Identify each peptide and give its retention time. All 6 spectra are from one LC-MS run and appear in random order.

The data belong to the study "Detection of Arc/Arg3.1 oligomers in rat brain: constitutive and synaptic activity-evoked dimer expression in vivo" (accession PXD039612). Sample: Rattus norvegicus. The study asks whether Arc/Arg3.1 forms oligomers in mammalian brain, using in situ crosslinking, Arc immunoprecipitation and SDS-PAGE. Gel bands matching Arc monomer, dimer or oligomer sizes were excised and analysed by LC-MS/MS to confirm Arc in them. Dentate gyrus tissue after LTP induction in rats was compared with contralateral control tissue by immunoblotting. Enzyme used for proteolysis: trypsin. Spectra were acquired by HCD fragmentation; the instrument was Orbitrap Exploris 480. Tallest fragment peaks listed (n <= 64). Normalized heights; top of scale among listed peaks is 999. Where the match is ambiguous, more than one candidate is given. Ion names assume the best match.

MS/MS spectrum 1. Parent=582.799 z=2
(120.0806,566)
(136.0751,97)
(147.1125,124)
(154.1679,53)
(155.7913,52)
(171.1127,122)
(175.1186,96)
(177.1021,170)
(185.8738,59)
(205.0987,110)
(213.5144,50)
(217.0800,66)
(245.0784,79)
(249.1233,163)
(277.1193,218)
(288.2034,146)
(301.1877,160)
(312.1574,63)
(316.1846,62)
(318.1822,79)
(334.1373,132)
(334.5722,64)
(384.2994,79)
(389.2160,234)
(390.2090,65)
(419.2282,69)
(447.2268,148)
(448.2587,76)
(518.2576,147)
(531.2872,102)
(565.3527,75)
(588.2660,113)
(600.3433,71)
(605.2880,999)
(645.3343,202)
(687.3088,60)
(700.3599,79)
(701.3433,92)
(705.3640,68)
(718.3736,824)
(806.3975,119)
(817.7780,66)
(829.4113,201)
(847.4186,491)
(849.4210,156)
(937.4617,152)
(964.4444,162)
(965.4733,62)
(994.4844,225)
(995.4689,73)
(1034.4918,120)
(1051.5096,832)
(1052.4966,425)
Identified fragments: y1 +K (147.11) | y3 +NQ (389.22) | y4 +E (518.26) | y5 +S (605.29) | y6 +I (718.37) | y7 +E (847.42) | y8 +F (994.48) | y9 +G (1051.51) | b2 +IG (171.11) | b3 +F (318.18) | b4 +E (447.23) | y5-NH3 (588.27) | y6-H2O (700.36) | y6-NH3 (701.34) | y7-H2O (829.41) | y9-NH3 (1034.49) | a4 (419.23) | GF-CO internal (177.10) | GF internal (205.10) | SE internal (217.08) | FE-CO internal (249.12) | FE internal (277.12) | GFE internal (334.14) | immonium F (120.08)
First choice: IGFEISENQK [near certain, 99%]
tR = 43.9 min

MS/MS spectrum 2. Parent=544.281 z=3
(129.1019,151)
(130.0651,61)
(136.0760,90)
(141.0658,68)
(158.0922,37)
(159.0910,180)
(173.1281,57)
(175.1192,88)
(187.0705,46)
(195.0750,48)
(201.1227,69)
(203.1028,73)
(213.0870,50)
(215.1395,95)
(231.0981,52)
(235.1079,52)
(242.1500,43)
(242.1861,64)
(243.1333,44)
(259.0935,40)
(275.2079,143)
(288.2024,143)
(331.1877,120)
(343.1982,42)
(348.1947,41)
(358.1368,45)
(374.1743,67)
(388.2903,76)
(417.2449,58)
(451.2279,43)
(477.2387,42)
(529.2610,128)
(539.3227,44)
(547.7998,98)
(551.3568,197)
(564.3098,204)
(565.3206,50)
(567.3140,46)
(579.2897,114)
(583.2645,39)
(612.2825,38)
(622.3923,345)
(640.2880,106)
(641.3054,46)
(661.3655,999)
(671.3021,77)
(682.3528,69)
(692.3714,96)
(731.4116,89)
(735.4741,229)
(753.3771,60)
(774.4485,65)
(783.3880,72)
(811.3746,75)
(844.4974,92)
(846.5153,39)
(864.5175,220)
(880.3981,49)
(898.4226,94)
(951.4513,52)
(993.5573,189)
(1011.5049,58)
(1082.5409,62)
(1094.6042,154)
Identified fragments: y1 +R (175.12) | y2 +L (288.20) | y3 +E (417.24) | y4 +F (564.31) | y5 +P (661.37) | y5^2 (331.19) | y6 +L (774.45) | b6 (671.30) | y1-NH3 (158.09) | QND internal (358.14) | immonium W (159.09)
First choice: EALQNDWLPFELR [near certain, 99%]
tR = 100.9 min

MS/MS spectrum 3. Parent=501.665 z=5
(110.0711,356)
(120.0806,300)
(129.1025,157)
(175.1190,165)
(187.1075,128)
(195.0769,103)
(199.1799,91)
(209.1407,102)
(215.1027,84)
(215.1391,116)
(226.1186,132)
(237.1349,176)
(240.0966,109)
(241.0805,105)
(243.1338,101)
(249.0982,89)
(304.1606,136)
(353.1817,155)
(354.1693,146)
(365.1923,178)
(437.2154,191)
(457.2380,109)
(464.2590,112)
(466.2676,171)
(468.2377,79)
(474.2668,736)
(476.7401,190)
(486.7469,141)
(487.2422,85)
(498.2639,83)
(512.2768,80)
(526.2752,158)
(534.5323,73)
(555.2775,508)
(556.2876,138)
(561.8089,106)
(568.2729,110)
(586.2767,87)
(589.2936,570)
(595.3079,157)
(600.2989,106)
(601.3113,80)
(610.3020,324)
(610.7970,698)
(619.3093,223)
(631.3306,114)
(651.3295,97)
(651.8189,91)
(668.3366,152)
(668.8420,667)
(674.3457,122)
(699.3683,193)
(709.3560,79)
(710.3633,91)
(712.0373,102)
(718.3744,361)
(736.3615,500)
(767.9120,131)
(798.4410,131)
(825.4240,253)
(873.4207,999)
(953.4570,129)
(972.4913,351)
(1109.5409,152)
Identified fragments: y1 +R (175.12) | y2 +E (304.16) | y4 +GL (474.27) | y5 +D (589.29) | y6 +F (736.36) | y7 +H (873.42) | y7^2 (437.22) | y8 +V (972.49) | y8^2 (486.75) | y9 +H (1109.54) | y9^2 (555.28) | y10^2 +Q (619.31) | y11^2 +V (668.84) | y12^2 +V (718.37) | y13^2 +V (767.91) | y13^3 (512.28) | y14^2 +D (825.42) | y16^3 +NK (631.33) | y17^3 +E (674.35) | y18^3 +L (712.04) | y4-NH3 (457.24) | y10-H2O^2 (610.30) | y10-NH3^2 (610.80) | b2-H2O (240.10) | b2-NH3 (241.08) | b3-H2O (353.18) | b3-NH3 (354.17) | b4-H2O (466.27) | b5-H2O (595.31) | b6-H2O (709.36) | b8-NH3 (953.46) | b8-H2O^2 (476.74) | b9-H2O^2 (526.28) | prec-NH3^5 (498.26) | DV-CO internal (187.11) | HV-CO internal (209.14) | DV internal (215.10) | EI-CO internal (215.14) | HV internal (237.13) | EI internal (243.13) | VQH internal (365.19) | VVQH internal (464.26) | immonium H (110.07) | immonium F (120.08)
First choice: QEILENKDVVVQHVHFDGLER [near certain, 99%]
tR = 56.5 min

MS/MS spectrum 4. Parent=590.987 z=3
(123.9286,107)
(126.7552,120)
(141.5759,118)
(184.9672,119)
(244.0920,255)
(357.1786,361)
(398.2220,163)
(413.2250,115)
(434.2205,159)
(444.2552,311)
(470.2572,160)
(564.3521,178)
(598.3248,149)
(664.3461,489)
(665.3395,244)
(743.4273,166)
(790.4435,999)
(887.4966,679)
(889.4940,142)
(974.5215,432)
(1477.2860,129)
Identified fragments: y4 (564.35) | y6 +PE (790.44) | y7 +P (887.50) | y7^2 (444.26) | y8 +S (974.52) | b2 +NE (244.09) | b3 +L (357.18) | b4 +L (470.26) | b5 +Q (598.32)
First choice: NELLQAQSPPELYLR [near certain, 99%]
tR = 75.7 min

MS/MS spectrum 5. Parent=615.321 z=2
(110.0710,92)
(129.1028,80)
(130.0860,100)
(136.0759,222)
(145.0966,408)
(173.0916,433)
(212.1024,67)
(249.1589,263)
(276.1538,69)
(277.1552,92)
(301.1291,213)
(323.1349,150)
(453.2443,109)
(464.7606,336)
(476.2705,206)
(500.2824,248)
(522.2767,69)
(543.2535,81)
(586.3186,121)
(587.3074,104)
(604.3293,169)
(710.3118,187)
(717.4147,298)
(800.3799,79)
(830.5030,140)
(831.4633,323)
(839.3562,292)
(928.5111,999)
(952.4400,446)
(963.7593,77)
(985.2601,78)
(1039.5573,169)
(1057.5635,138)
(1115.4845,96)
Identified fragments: y2 +EK (276.15) | y4 +SL (476.27) | y5 +Q (604.33) | y6 +L (717.41) | y7 +N (831.46) | y8 +P (928.51) | y8^2 (464.76) | y9 +E (1057.56) | b2 +TA (173.09) | y1-H2O (129.10) | y1-NH3 (130.09) | y5-H2O (586.32) | y5-NH3 (587.31) | y9-H2O (1039.56) | a2 (145.10) | PN internal (212.10) | PNLQ internal (453.24)
First choice: TAEPNLQSLEK [near certain, 99%]
tR = 40.8 min

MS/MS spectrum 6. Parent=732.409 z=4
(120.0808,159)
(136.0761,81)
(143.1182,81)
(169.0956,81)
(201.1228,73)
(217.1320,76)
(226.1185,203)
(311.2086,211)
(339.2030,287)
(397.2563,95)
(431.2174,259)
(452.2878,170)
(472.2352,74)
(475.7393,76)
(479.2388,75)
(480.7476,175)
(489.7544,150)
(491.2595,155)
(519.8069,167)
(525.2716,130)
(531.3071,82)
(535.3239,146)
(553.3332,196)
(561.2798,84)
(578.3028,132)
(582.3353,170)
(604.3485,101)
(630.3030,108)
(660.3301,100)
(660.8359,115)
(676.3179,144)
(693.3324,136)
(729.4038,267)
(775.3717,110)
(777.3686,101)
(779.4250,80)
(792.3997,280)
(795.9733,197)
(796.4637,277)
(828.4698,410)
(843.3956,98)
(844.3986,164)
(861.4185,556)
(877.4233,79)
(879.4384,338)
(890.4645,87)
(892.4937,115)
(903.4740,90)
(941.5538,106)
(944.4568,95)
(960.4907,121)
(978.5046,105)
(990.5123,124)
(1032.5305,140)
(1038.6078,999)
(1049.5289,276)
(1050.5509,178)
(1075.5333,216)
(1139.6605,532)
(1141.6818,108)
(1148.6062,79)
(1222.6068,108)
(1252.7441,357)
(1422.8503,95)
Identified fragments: y3 +HIK (397.26) | y5 +NA (582.34) | y6 +F (729.40) | y7 +V (828.47) | y8 +I (941.55) | y9 +P (1038.61) | y9^2 (519.81) | y10 +T (1139.66) | y11 +I (1252.74) | y13 +GL (1422.85) | y15^2 +PA (795.97) | b4 (479.24) | b5 +V (578.30) | b6 +D (693.33) | b7 +V (792.40) | b8 +S (879.44) | b9 +V (978.50) | b9^2 (489.75) | b10 +A (1049.53) | b10^2 (525.27) | b11 +V (1148.61) | b5-NH3 (561.28) | b7-NH3 (775.37) | b8-H2O (861.42) | b8-H2O^2 (431.22) | b9-H2O (960.49) | b9-H2O^2 (480.75) | b13-NH3^2 (660.33) | PA internal (169.10) | PAG internal (226.12) | PAGL internal (339.20) | PAGLI internal (452.29) | PAGLIT internal (553.33) | immonium F (120.08) | b13-NH3^2 13C (660.84)
First choice: QNHVVDVSVAVSTPAGLITPIVFNAHIK [near certain, 99%]
tR = 94.1 min